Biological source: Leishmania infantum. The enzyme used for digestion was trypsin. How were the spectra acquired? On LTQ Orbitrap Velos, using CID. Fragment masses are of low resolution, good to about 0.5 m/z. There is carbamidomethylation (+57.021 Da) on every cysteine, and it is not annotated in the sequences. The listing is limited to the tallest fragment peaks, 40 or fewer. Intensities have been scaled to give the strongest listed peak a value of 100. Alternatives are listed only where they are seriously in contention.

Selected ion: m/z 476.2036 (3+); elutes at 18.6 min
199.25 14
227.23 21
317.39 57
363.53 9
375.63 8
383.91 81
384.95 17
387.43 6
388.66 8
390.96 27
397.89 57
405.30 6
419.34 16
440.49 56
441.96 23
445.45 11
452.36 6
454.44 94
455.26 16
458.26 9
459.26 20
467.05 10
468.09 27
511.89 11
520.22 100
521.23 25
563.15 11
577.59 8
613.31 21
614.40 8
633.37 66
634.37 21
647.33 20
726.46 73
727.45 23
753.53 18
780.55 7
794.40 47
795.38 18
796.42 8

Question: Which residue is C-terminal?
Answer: K, lysine.

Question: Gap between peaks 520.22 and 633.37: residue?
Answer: The separation is 113.15, consistent with leucine or isoleucine (L/I) at residue mass 113.08.

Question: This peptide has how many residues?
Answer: A total of 11 residues.

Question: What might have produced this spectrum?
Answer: CHEYGFLDEEK, 98%

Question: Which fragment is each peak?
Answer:
| m/z | ion |
|---|---|
| 317.39 | y5^2 |
| 387.43 | y3-H2O |
| 388.66 | b6-H2O^2 |
| 390.96 | y6^2 |
| 397.89 | b6^2 |
| 405.30 | y3 |
| 419.34 | y7^2 |
| 445.45 | b7-H2O^2 |
| 454.44 | b7^2 |
| 511.89 | b8^2 |
| 520.22 | y4 |
| 521.23 | y4+i |
| 633.37 | y5 |
| 634.37 | y5+i |
| 647.33 | b5 |
| 780.55 | y6 |
| 794.40 | b6 |
| 795.38 | b6+i |

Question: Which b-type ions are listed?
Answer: b5, b6, b7 and b8.

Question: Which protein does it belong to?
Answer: Small ribosomal subunit protein uS4 (LINF_070012400, A0A6L0XRV2), residues 79 to 89.

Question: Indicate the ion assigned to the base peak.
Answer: The ion at m/z 520.22 is y4, corresponding to the last 4 residues (DEEK), charge 1+.

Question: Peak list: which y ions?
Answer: y3, y4, y5, y6 and y7.